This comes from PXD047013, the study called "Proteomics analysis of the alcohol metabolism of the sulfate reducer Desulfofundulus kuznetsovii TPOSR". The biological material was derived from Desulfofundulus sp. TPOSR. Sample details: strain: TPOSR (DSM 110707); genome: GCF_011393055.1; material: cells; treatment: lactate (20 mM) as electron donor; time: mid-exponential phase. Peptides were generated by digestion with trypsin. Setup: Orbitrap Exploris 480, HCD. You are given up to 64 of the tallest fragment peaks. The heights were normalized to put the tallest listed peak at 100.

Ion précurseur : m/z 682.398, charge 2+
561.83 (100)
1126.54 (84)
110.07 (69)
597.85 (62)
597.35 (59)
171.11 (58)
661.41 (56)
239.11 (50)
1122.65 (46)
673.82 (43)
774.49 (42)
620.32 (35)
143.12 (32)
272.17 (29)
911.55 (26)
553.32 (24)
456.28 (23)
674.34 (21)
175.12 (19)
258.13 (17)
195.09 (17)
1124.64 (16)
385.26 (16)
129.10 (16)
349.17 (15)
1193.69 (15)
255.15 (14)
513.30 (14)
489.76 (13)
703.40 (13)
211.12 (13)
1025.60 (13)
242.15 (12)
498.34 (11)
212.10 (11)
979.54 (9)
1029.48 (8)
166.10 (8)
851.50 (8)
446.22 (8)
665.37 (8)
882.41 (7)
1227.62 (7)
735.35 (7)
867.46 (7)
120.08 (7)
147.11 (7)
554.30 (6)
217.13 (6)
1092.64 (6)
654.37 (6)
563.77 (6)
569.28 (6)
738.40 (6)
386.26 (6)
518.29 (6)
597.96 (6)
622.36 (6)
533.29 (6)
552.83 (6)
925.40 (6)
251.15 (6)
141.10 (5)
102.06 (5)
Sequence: AVAPNHLYIIPR, probability 99%
PTMs: none
Chemical formula: C64H102N18O15
Calculated monoisotopic mass: 1362.7772 Da
Bond coverage: 10 of 11
Peak labels: 175.12 y1 +R, 272.17 y2 +P, 385.26 y3 +I, 498.34 y4 +I, 661.41 y5 +Y, 774.49 y6 +L, 911.55 y7 +H, 456.28 y7++, 1025.60 y8 +N, 513.30 y8++, 1122.65 y9 +P, 561.83 y9++, 1193.69 y10 +A, 597.35 y10++, 171.11 b2 +AV, 242.15 b3 +A, 703.40 b7, 979.54 b9 +YI, 1092.64 b10 +I, 255.15 y2-NH3, 553.32 y9-NH3++, 143.12 a2, 212.10 PN internal, 251.15 HL internal, 349.17 PNH internal, 738.40 PNHLYI internal, 110.07 Imm-H, 597.85 y10++ isotope